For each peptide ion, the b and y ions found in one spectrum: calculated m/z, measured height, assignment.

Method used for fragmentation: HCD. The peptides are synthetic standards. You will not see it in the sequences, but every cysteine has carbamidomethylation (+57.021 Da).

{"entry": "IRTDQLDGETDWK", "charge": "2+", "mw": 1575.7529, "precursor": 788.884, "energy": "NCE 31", "peakList": [[147.113, 270, "y1+"], [270.192, 40, "b2+"], [333.192, 879, "y2+"], [371.240, 10, "b3+"], [448.219, 80, "y3+"], [450.233, 10, "b8++"], [486.267, 240, "b4+"], [514.754, 30, "b9++"], [549.267, 100, "y4+"], [614.326, 70, "b5+"], [622.791, 20, "b11++"], [678.309, 20, "y5+"], [715.831, 40, "b12++"], [727.410, 80, "b6+"], [732.342, 20, "y12++"], [735.331, 190, "y6+"], [842.437, 410, "b7+"], [850.358, 50, "y7+"], [899.458, 50, "b8+"], [963.442, 30, "y8+"], [1028.501, 160, "b9+"], [1091.500, 50, "y9+"], [1129.548, 60, "b10+"], [1244.575, 999, "b11+"], [1307.575, 40, "y11+"], [1430.655, 110, "b12+"]]}

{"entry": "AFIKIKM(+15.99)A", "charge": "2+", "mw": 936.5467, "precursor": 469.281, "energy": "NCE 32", "peakList": [[219.113, 999, "b2+"], [237.090, 430, "y2+"], [332.197, 160, "b3+"], [360.228, 260, "y6++"], [365.185, 330, "y3+"], [433.762, 430, "y7++"], [478.269, 380, "y4+"], [573.376, 230, "b5+"], [606.364, 779, "y5+"], [701.471, 140, "b6+"], [719.448, 749, "y6+"]]}

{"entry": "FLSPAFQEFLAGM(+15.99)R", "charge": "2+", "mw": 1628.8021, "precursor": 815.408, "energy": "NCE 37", "peakList": [[175.119, 397, "y1+"], [261.160, 999, "b2+"], [322.154, 38, "y2+"], [348.192, 205, "b3+"], [379.176, 359, "y3+"], [450.213, 435, "y4+"], [516.282, 38, "b5+"], [563.297, 359, "y5+"], [641.816, 90, "y11++"], [710.365, 461, "y6+"], [791.409, 26, "b7+"], [839.408, 512, "y7+"], [967.467, 384, "y8+"], [1114.535, 371, "y9+"], [1185.572, 205, "y10+"], [1282.625, 166, "y11+"], [1369.657, 77, "y12+"]]}

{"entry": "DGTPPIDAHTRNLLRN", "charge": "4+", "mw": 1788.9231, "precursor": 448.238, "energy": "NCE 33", "peakList": [[133.061, 130, "y1+"], [173.056, 130, "b2+"], [274.103, 120, "b3+"], [289.162, 20, "y2+"], [341.865, 50, "y8+++"], [365.544, 180, "y9+++"], [402.246, 20, "y3+"], [403.886, 30, "y10+++"], [441.581, 30, "y11+++"], [443.764, 160, "y7++"], [473.932, 699, "y12+++"], [506.283, 779, "y13+++"], [512.294, 100, "y8++"], [547.812, 340, "y9++"], [605.326, 639, "y10++"], [629.373, 20, "y5+"], [661.868, 420, "y11++"], [710.394, 999, "y12++"]]}

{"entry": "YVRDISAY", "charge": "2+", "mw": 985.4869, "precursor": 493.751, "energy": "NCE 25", "peakList": [[182.081, 899, "y1+"], [253.118, 230, "y2+"], [263.139, 20, "b2+"], [340.150, 30, "y3+"], [367.695, 30, "b6++"], [403.214, 40, "b7++"], [419.240, 20, "b3+"], [534.267, 50, "b4+"], [647.351, 140, "b5+"], [724.362, 120, "y6+"], [734.383, 410, "b6+"], [805.420, 999, "b7+"], [823.431, 30, "y7+"]]}

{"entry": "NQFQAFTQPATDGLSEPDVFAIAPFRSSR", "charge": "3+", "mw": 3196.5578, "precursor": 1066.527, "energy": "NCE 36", "peakList": [[175.119, 150, "y1+"], [243.109, 819, "b2+"], [262.151, 30, "y2+"], [349.183, 50, "y3+"], [390.177, 410, "b3+"], [410.725, 90, "y7++"], [502.785, 30, "y9++"], [518.236, 40, "b4+"], [589.273, 140, "b5+"], [625.854, 440, "y11++"], [731.894, 380, "y13++"], [749.405, 80, "y6+"], [820.442, 50, "y7+"], [839.931, 40, "y15++"], [924.984, 999, "y17++"], [982.497, 30, "y18++"], [1033.021, 30, "y19++"], [1068.540, 30, "y20++"], [1117.066, 430, "y21++"], [1231.619, 170, "y23++"], [1250.700, 220, "y11+"], [1305.153, 50, "y24++"], [1340.672, 100, "y25++"], [1462.780, 130, "y13+"]]}

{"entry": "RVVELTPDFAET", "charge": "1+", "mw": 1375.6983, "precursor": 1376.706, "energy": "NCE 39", "peakList": [[249.108, 27, "y2+"], [256.177, 93, "b2+"], [355.245, 120, "b3+"], [484.288, 586, "b4+"], [597.372, 107, "b5+"], [679.293, 80, "y6+"], [698.420, 67, "b6+"], [795.472, 80, "b7+"], [910.499, 999, "b8+"], [1257.647, 80, "b11+"]]}